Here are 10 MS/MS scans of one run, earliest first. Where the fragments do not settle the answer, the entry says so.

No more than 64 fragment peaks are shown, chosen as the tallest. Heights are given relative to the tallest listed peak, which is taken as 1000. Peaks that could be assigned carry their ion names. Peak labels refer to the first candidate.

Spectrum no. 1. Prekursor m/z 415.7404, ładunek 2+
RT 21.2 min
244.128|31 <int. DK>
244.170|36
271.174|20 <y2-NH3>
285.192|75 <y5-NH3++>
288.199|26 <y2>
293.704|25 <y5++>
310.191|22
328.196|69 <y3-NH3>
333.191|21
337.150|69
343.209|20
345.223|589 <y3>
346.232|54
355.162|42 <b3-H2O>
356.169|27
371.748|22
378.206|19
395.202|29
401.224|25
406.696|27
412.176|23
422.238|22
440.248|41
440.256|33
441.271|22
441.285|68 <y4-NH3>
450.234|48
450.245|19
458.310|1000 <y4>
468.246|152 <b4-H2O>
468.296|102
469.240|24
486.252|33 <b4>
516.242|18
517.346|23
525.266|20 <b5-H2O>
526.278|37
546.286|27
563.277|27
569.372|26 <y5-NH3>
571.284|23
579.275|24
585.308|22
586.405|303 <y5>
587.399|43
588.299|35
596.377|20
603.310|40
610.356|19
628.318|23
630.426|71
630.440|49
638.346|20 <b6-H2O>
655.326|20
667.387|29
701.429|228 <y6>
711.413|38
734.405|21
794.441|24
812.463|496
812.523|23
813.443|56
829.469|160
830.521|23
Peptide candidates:
1. EDKLGIR: good, 95%
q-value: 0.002

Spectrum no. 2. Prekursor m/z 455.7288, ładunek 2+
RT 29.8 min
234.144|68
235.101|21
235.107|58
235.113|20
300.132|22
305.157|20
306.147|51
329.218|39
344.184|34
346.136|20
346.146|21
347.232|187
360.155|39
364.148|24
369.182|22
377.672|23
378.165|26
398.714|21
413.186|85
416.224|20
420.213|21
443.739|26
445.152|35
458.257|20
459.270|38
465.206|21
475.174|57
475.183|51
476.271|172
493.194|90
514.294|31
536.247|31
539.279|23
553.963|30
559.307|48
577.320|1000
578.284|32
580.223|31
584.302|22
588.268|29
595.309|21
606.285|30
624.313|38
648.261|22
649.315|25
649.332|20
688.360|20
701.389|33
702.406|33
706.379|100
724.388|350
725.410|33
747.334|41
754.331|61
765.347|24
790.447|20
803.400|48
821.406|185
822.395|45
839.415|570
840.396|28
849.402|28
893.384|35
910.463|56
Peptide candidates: unknown

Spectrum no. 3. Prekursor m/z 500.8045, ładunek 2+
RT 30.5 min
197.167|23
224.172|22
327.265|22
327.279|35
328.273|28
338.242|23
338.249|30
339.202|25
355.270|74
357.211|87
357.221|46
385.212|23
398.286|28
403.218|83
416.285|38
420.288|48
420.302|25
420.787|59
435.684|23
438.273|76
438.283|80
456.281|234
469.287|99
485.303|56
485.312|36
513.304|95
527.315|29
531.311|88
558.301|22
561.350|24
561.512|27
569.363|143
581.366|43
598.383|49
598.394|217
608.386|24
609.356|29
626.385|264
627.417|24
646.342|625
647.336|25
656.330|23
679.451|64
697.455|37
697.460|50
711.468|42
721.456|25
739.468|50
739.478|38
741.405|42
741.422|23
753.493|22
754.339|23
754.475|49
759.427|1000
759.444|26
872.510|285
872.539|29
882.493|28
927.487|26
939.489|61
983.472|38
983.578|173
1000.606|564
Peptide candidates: unidentified

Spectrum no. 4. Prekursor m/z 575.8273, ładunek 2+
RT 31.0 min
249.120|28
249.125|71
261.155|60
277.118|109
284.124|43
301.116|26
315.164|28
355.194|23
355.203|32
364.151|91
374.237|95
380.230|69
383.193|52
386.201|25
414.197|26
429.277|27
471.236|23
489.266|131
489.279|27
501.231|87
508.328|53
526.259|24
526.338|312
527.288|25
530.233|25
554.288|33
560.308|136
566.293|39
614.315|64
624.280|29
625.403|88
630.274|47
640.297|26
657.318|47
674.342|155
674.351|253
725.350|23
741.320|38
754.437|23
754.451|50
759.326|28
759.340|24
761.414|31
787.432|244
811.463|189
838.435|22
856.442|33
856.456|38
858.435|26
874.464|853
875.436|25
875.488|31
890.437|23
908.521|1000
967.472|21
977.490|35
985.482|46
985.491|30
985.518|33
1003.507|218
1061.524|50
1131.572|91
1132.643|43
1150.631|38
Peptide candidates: unknown

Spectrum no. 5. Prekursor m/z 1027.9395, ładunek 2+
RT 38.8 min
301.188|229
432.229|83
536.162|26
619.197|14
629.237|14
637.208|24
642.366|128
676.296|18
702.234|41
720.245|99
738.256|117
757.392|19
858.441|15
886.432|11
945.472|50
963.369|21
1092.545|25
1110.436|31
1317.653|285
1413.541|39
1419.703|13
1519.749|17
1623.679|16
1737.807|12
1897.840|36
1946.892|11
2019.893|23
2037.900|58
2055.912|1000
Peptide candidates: unidentified
Part of the spectrum fits: ASC[+57.0215]GC[+57.0215]TTPQFSTDPIMPGK/2 at m/z 1027.96, with 301.19: y3, 432.23: y4, 536.16: b5, 637.21: b6, 642.37: y6, 738.26: b7, 757.39: y7, 858.44: y8, 945.47: y9, 963.37: b9, 1092.55: y10, 1110.44: b10, 1317.65: y12, 1413.54: b13, 1519.75: y14, 1623.68: b15

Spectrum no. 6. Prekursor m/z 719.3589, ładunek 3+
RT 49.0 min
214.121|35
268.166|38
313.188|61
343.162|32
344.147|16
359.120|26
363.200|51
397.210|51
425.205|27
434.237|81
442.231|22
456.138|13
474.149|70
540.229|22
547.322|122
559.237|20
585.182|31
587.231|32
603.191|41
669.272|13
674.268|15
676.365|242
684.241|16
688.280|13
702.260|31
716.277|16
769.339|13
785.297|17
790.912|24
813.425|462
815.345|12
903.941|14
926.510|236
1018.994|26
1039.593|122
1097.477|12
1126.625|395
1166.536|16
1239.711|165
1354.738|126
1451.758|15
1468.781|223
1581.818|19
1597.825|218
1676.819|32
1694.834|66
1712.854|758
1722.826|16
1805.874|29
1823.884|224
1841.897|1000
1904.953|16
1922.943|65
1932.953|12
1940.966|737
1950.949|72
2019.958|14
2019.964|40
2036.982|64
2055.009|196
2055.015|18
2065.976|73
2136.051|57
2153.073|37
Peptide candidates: none found

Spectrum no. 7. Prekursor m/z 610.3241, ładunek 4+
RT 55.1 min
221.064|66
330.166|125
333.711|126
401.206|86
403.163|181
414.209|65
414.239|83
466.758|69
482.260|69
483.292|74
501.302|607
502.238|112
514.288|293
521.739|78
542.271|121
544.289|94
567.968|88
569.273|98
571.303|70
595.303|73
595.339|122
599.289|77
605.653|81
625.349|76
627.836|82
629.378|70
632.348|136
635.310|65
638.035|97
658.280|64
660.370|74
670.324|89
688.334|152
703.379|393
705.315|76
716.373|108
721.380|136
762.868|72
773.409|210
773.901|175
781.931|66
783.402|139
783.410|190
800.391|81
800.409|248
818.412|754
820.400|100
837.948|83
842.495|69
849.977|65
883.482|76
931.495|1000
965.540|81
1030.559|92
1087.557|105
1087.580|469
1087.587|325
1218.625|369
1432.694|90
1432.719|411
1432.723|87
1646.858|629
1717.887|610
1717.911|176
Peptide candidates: no reliable match
Part of the spectrum fits: IATLDVMGVLDAMPEKK/3 at m/z 610.99, with 501.30: y4, 514.29: b5, 703.38: y6, 818.41: y7, 931.50: y8, 1030.56: y9, 1087.58: y10, 1218.63: y11, 1432.72: y13, 1646.86: y15, 1717.89: y16

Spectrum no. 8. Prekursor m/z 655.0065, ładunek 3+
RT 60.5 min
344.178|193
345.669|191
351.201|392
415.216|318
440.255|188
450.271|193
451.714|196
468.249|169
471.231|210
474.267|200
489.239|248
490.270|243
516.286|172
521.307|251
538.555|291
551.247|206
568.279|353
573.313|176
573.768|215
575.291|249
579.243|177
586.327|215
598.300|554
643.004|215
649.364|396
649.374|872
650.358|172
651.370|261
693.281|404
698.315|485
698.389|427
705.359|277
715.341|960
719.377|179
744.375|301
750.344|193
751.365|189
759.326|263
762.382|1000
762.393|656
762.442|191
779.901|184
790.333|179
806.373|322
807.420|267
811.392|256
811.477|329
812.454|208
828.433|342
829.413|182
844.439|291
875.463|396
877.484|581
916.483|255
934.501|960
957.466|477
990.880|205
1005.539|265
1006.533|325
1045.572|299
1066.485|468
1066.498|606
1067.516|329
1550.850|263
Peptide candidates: no peptide assigned

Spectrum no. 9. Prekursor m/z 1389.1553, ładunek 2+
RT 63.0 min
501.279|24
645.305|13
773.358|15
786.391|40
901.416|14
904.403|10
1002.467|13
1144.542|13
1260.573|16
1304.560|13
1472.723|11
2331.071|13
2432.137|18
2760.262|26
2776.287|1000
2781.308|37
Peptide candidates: unidentified
Part of the spectrum fits: NMVTGAAQMDGAILVC[+57.0215]AATDGPMPQTR/2 at m/z 1388.65, with 501.28: y4, 645.31: b7, 773.36: b8, 786.39: y7, 901.42: y8, 904.40: b9, 1002.47: y9, 1144.54: y11, 1260.57: b13, 1472.72: b15, 2432.14: y24

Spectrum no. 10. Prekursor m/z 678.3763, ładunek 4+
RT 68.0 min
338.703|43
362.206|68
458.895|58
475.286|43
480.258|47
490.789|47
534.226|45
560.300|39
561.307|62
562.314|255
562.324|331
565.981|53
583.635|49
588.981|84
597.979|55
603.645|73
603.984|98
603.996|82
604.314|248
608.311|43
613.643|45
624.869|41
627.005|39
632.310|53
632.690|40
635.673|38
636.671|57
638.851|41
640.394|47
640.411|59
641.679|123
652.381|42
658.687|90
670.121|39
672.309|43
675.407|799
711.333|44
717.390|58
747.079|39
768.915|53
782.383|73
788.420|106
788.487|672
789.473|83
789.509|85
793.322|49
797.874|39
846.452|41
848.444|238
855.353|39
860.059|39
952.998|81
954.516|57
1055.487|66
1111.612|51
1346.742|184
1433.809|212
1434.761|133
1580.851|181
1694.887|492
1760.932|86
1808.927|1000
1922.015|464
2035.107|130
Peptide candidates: unassigned
Part of the spectrum fits: VKVEAIGEAHIQASFNNIIISLTNK/4 at m/z 678.12, with 362.21: y3, 475.29: y4, 562.32: y5, 675.41: y6, 788.49: y7, 1346.74: b13, 1580.85: b15, 1694.89: b16, 1808.93: b17, 1922.02: b18, 2035.11: b19

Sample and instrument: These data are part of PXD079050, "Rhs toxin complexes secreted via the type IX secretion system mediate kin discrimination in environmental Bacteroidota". Organism: Chryseobacterium nematophagum. The study asks how Rhs toxin complexes (RtnA, RtnB, RtnC) of Chryseobacterium nematophagum are secreted and whether secretion depends on the type IX secretion system. Culture supernatant proteins (secretomes) from wild type and a T9SS mutant were compared by label-free proteomics, three replicates each. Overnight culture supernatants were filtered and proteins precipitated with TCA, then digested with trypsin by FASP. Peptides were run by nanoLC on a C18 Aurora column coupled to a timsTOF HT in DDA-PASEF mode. Sample conditions: material: culture supernatant (secreted proteins); time: overnight culture; extract: TCA precipitation. Proteins were cut into peptides with trypsin. MS/MS acquired on timsTOF HT.